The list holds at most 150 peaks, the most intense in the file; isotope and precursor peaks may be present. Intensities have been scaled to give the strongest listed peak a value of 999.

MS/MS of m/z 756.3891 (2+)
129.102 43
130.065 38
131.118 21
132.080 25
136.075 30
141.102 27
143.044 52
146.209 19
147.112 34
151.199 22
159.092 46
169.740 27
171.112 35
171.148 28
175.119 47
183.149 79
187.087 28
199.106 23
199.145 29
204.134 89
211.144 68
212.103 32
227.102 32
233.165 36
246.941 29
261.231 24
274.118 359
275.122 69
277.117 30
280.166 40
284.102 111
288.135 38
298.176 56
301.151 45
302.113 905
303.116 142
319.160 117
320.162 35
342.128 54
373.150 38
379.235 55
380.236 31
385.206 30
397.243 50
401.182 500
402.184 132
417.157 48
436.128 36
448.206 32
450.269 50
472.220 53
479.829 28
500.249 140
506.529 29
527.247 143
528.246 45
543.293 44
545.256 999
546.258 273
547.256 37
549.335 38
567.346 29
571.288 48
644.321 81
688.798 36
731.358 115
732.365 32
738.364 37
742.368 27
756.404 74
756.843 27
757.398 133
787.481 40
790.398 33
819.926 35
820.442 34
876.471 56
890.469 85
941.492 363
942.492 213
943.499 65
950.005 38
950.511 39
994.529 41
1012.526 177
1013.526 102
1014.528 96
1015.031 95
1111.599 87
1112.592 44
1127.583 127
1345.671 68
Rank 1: DWVVAPISVPEN[+0.9840]GK (very strong)
Modified residues: deamidation on N12
Molecular formula: C69H106N16O22
Protein: Cadherin-3 (CDH3, P22223)
Location: 108-121
Organism: Homo sapiens
Measured neutral mass: 1510.764 Da
Explained peaks: y1-18 at 129.102, y1 at 147.112, Imm-W at 159.092, internal VA at 171.112, internal VV-28 at 171.148, internal PI-28 at 183.149, internal PE-28 at 199.106, internal VV at 199.145, y2 at 204.134, internal PI at 211.144, internal PE at 227.102, a2 at 274.118, a2 13C at 275.122, internal PIS-18 at 280.166, b2-18 at 284.102, internal PIS at 298.176, y3-18 at 301.151, b2 at 302.113, b2 13C at 303.116, y3 at 319.160, y3 13C at 320.162, internal PEN[+0.9840] at 342.128, internal PISV at 397.243, b3 at 401.182, b3 13C at 402.184, y4 at 448.206, b4 at 500.249, y5-18 at 527.247, y5-18 13C at 528.246, a5 at 543.293, y5 at 545.256, y5 13C at 546.258, b5 at 571.288, y6 at 644.321, y7 at 731.358, y7 13C at 732.365, y9 at 941.492, y9 13C at 942.492, y9 13C2 at 943.499, y10-18 at 994.529, y10 at 1012.526, y10 13C at 1013.526, y10 13C2 at 1014.528, y11 at 1111.599

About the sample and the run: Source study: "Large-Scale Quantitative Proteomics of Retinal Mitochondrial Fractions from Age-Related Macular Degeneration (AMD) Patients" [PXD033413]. Species of origin: Homo sapiens. The sample: material: retinal pigment epithelium, organelle-enriched fraction; clinical group: early AMD (Minnesota Grading System stage 2). The protein sample was treated with trypsin for digestion. Measurements were performed with Orbitrap Fusion Lumos as the instrument.